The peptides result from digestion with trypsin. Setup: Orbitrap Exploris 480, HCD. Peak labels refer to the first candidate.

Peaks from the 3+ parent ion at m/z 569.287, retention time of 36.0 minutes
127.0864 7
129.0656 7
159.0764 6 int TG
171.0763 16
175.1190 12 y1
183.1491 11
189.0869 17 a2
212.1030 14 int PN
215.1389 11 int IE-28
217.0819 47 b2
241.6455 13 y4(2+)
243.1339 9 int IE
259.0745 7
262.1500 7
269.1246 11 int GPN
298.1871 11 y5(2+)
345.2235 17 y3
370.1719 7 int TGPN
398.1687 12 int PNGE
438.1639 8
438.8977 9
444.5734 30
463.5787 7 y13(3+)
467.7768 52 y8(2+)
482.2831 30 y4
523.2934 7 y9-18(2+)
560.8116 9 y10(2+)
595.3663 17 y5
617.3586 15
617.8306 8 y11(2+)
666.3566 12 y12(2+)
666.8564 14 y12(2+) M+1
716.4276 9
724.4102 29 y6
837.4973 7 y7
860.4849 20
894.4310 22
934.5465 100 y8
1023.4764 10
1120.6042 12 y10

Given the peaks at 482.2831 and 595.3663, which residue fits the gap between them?
Measured gap 113.0832 versus residue mass 113.0841: a match to leucine or isoleucine (L/I).

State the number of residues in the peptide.
16 residues long.

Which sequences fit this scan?
TDTGPNGEPIEIHAVR, probability 0.99